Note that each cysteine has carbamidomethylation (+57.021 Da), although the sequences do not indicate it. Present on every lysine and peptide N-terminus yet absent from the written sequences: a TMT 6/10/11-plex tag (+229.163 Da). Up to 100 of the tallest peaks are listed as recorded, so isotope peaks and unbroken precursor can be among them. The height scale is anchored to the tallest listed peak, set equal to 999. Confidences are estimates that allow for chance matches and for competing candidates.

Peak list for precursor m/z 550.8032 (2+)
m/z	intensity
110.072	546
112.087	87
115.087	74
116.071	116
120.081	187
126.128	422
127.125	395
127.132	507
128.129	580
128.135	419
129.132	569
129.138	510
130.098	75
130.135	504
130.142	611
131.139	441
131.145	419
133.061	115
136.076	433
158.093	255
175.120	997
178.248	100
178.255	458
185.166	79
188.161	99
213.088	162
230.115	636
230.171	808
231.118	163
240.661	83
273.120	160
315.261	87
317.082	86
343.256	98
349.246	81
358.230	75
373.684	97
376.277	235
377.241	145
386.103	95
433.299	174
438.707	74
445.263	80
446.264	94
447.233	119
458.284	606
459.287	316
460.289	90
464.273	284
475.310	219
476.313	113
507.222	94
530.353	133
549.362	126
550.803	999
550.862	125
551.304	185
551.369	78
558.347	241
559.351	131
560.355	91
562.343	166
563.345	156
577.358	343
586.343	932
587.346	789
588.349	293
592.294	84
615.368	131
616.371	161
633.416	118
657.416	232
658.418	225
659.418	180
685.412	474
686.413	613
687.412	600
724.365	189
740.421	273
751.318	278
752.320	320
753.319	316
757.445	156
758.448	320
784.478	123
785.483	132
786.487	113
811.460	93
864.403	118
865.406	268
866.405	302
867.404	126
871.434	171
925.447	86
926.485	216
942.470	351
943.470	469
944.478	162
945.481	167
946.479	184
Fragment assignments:
y1 +R 175.120
y6 724.365
b1 +F 377.241
b2 +S 464.273
b3 +I 577.358
b4 +Y 740.421
b5 +A 811.460
b6 +D 926.485
y1-NH3 158.093
y2-NH3 273.120
y4-NH3 507.222
b2-H2O 446.264
a1 349.246
p^2 550.803
Imm-R-NH3 112.087
Imm-F 120.081
Imm-Y 136.076
whole tag 230.171
reporter 126.128
reporter 127.125
reporter 127.132
reporter 128.129
reporter 128.135
reporter 129.132
reporter 129.138
reporter 130.135
reporter 130.142
reporter 131.139
reporter 131.145
p^2+i 551.304
Rank 1: FSIYADR
Certainty: confident
Formula: C48[13C]4H78N11[15N]O14
Calculated monoisotopic mass: 1099.5865 Da
Share of listed intensity explained: 42%
Protein's organism: Desulfitobacterium hafniense
Observed mass: 1099.592 Da
Residues the ladder does not order: none

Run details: Species: Desulfitobacterium hafniense DCB-2. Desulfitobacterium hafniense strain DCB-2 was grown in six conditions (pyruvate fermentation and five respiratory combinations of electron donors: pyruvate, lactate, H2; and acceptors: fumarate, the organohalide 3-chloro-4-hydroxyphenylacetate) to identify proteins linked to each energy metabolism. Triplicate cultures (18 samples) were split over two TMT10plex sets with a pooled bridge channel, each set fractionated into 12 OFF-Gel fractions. Conditions of this sample: strain: DCB-2; material: cells; extract: OFF-Gel peptide fraction; fraction: 04. The protease used was trypsin. How were the spectra acquired? On Orbitrap Fusion Lumos, using HCD.